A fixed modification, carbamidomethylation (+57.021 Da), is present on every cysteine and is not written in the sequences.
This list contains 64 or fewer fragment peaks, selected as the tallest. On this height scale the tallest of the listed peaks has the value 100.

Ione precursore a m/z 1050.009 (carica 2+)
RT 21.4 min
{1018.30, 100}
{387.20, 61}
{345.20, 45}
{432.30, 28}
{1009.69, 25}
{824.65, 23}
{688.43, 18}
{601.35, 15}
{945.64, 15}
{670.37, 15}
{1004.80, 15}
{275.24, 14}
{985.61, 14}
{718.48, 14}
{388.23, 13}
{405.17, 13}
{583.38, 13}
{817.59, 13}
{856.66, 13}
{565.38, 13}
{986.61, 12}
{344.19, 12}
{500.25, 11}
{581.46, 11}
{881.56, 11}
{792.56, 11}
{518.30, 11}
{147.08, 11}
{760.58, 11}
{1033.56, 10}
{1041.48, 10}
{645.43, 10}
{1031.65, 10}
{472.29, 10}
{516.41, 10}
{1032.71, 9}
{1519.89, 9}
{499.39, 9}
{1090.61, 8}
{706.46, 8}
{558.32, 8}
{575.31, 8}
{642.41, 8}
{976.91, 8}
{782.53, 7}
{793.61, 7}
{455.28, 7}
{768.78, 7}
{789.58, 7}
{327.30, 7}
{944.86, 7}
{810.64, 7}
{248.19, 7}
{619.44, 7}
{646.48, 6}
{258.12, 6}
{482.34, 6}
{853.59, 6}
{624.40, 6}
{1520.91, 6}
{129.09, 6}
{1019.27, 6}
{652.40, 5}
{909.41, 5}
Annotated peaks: 147.08: y1 +K, 275.24: y3 +GA, 516.41: y5 +QI, 688.43: y7 +GN(+0.98), 1033.56: y10 +GQC, 1090.61: y11 +G, 645.43: b5, 782.53: b6 +H, 881.56: b7 +V, 1009.69: b8 +Q, 706.46: b12^2, 792.56: b14^2 +GN(+0.98), 856.66: b15^2 +Q, 129.09: y1-H2O, 258.12: y3-NH3, 499.39: y5-NH3, 670.37: y7-H2O, 405.17: a3, 518.30: a4, 853.59: a7
Likeliest peptide: M(+15.99)REIVHVQGGQCGN(+0.98)QIGAK, highly likely
Molecular formula: C85H143N29O29S2
Calculated mass: 2098.0048 Da
Share of listed intensity explained: 26%
Cleavages seen: 10 of 18
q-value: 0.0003
Source protein: Tubulin beta chain (P10878)
Taxon: Toxoplasma gondii
Order taken from the database: M1-V5, G10-C12, G13-N14, G17-A18

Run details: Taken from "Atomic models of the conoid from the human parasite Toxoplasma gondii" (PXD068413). In terms of species, the sample is from Toxoplasma gondii. The peptides come from proteins digested with trypsin. Acquired on Orbitrap Eclipse. Expect fragment mass errors of up to 0.5 m/z.